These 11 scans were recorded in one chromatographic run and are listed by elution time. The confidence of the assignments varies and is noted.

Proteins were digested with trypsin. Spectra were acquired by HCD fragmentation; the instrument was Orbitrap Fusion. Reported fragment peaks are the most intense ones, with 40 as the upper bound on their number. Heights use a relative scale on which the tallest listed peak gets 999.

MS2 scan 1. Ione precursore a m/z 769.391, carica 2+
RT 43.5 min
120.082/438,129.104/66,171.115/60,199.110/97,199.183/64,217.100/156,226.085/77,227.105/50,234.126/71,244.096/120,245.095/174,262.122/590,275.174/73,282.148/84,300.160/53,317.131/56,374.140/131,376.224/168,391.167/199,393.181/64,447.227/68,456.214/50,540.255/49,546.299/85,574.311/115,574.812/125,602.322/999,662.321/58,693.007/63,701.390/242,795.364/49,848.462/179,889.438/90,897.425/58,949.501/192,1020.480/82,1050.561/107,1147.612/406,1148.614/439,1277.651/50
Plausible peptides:
1. FNEPTTFVPETGAK, probability 99%
Peaks accounted for: 275.174: y3, 376.224: y4, 602.322: y6, 701.390: y7, 848.462: y8, 1050.561: y10, 1147.612: y11, 574.311: y11^2, 262.122: b2, 391.167: b3, 129.104: y1-18, 245.095: b2-17, 374.140: b3-17, 234.126: a2, 171.115: internal-PT-28, 199.110: internal-PT, 226.085: internal-NE-18, 227.105: internal-EP, 244.096: internal-NE, 282.148: internal-PTT-18, 300.160: internal-PTT, 447.227: internal-PTTF, 456.214: internal-PETGA, 546.299: internal-PTTFV, 120.082: imm(F), 574.812: y11^2 iso1, 1148.614: y11 iso1

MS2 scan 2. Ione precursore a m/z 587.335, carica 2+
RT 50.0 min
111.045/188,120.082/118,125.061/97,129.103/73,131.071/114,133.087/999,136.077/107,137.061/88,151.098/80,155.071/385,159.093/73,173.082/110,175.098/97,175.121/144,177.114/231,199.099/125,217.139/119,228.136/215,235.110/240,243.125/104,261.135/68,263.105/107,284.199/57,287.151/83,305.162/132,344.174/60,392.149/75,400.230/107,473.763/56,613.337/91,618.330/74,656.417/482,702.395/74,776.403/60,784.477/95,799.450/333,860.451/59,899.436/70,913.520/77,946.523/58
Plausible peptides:
1. LNFPALNTQR, probability 50%
Peaks accounted for: 175.121: y1, 702.395: y6, 799.450: y7, 400.230: y7^2, 946.523: y8, 473.763: y8^2, 228.136: b2, 120.082: imm(F)

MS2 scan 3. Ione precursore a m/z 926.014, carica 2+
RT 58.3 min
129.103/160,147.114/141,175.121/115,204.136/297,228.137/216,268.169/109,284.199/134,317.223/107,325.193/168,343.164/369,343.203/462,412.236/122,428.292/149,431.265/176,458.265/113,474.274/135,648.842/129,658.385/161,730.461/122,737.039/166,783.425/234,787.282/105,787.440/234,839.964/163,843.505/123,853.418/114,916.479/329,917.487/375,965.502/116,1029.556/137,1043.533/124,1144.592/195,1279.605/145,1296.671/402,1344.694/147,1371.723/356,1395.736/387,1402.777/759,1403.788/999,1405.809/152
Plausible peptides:
1. ATIGIVGNEEHSLVNIGK, probability 99%
Peaks accounted for: 147.114: y1, 204.136: y2, 317.223: y3, 431.265: y4, 730.461: y7, 1296.671: y12, 648.842: y12^2, 1395.736: y13, 783.425: y15^2, 839.964: y16^2, 343.203: b4, 129.103: y1-18, 268.169: b3-18, 325.193: b4-18, 917.487: precursor-17^2, 284.199: internal-IGI

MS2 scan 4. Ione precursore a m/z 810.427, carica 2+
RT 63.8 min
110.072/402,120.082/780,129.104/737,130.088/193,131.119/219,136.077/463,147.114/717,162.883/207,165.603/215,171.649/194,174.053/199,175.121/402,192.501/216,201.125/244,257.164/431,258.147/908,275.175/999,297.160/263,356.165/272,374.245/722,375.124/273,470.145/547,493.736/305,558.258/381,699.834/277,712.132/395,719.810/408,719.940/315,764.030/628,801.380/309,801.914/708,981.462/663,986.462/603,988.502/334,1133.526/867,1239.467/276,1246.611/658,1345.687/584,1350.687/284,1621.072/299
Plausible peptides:
1. KGNEEDALEFLVQK, probability 90%
Peaks accounted for: 147.114: y1, 275.175: y2, 374.245: y3, 558.258: b5, 986.462: b9, 493.736: b9^2, 1133.526: b10, 1246.611: b11, 1345.687: b12, 129.104: y1-18, 130.088: y1-17, 257.164: y2-18, 258.147: y2-17, 801.914: precursor-17^2, 120.082: imm(F)

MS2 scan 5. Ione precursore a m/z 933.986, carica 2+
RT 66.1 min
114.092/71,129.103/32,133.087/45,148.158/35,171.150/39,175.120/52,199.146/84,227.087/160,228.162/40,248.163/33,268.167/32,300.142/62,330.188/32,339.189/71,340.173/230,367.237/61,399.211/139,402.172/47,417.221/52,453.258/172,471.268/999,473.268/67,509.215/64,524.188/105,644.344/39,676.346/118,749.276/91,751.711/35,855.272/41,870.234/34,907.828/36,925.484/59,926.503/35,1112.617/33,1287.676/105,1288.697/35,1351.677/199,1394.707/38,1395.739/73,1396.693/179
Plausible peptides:
1. VVMSVPM[Oxidation]TNFNVNAVTK, probability 90%
Peaks accounted for: 248.163: y2, 1351.677: y12, 676.346: y12^2, 199.146: b2, 330.188: b3, 417.221: b4, 129.103: y1-18, 1287.676: y12-64, 644.344: y12-64^2, 399.211: b4-18, 171.150: a2

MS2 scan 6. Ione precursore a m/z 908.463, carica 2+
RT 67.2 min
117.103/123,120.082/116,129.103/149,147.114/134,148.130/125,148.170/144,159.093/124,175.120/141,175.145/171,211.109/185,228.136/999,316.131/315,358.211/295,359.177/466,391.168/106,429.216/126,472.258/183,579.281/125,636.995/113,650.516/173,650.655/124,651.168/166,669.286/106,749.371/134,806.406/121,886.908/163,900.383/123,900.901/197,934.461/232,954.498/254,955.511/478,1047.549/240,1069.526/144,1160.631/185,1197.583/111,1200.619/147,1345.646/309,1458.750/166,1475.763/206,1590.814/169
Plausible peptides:
1. VQMIFQDPANSLNPNK, probability 90%
Peaks accounted for: 147.114: y1, 358.211: y3, 954.498: y9, 1069.526: y10, 1197.583: y11, 228.136: b2, 359.177: b3, 472.258: b4, 129.103: y1-18, 211.109: b2-17, 120.082: imm(F)

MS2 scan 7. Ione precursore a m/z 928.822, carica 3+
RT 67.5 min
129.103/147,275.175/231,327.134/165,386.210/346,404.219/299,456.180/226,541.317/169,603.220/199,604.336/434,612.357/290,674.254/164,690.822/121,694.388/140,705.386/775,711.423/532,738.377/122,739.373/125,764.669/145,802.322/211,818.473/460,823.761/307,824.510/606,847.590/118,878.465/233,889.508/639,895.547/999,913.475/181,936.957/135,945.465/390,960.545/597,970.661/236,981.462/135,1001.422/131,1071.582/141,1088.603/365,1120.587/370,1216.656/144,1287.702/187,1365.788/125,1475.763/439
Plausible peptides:
1. KNNLAAVLAPNDEM[Oxidation]AQQAAITSIEQK, probability 99%
Peaks accounted for: 275.175: y2, 404.219: y3, 604.336: y5, 705.386: y6, 818.473: y7, 889.508: y8, 960.545: y9, 1088.603: y10, 1216.656: y11, 1287.702: y12, 945.465: y17^2, 541.317: b5, 612.357: b6, 711.423: b7, 824.510: b8, 895.547: b9, 129.103: y1-18, 386.210: y3-18, 1071.582: y10-17, 936.957: y17-17^2, 694.388: b7-17, 327.134: internal-PND, 456.180: internal-PNDE, 603.220: internal-PNDEM[Oxidation], 674.254: internal-PNDEM[Oxidation]A

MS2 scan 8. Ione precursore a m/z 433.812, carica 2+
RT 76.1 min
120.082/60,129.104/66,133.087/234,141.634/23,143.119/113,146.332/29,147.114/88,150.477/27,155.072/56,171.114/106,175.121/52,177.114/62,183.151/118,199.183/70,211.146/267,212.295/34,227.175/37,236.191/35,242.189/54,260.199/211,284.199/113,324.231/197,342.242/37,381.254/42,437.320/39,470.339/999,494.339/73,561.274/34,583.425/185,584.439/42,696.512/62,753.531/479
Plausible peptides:
1. IGIIPLLK, probability 99%
Peaks accounted for: 147.114: y1, 260.199: y2, 470.339: y4, 583.425: y5, 696.512: y6, 753.531: y7, 171.114: b2, 284.199: b3, 494.339: b5, 129.104: y1-18, 242.189: y2-18, 143.119: a2, 183.151: internal-IP-28, 211.146: internal-IP, 324.231: internal-IIP, 381.254: internal-GIIP, 437.320: internal-IIPL

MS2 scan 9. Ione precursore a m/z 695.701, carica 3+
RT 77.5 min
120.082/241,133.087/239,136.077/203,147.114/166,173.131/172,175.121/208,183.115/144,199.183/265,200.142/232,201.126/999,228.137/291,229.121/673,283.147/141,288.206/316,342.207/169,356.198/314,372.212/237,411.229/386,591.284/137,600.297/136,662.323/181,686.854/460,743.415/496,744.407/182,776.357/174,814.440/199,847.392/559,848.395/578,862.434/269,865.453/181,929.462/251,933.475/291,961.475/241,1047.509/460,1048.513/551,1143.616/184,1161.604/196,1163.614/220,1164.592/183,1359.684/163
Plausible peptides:
1. LNQIGSLSETLDTINMAHK, probability 90%
Peaks accounted for: 147.114: y1, 600.297: y5, 814.440: y7, 929.462: y8, 1359.684: y12, 865.453: y16^2, 228.137: b2, 356.198: b3, 961.475: b18-17^2, 200.142: a2

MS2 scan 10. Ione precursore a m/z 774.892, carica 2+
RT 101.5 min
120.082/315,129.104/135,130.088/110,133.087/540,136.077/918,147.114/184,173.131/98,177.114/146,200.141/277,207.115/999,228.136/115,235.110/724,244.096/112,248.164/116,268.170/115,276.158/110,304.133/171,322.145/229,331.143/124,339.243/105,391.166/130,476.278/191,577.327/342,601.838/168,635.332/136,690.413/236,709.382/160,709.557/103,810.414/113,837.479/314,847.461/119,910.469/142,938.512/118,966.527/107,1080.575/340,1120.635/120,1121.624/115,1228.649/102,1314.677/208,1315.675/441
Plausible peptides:
1. YASFNEFLTSLEK, probability 99%
Peaks accounted for: 147.114: y1, 276.158: y2, 476.278: y4, 577.327: y5, 690.413: y6, 837.479: y7, 966.527: y8, 1080.575: y9, 1314.677: y11, 235.110: b2, 322.145: b3, 129.104: y1-18, 130.088: y1-17, 304.133: b3-18, 207.115: a2, 244.096: internal-NE, 391.166: internal-FNE, 120.082: imm(F), 136.077: imm(Y)

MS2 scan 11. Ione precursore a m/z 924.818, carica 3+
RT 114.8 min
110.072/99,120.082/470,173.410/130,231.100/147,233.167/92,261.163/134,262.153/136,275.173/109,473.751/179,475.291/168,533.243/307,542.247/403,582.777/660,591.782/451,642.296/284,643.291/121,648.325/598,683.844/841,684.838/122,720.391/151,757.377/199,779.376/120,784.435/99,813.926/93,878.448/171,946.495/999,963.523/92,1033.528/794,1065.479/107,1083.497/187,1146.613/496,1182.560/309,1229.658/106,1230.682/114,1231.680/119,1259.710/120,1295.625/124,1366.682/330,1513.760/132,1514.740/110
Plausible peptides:
1. HDLEFPENTVLAFLLSPESSASLQK, probability 99%
Peaks accounted for: 275.173: y2, 475.291: y4, 720.391: y7, 946.495: y9, 473.751: y9^2, 1033.528: y10, 1146.613: y11, 1259.710: y12, 642.296: b5, 1083.497: b9, 542.247: b9^2, 1182.560: b10, 591.782: b10^2, 648.325: b11^2, 1366.682: b12, 683.844: b12^2, 1513.760: b13, 757.377: b13^2, 813.926: b14^2, 1065.479: b9-18, 533.243: b9-18^2, 582.777: b10-18^2, 233.167: internal-FL-28, 261.163: internal-FL, 110.072: imm(H), 120.082: imm(F)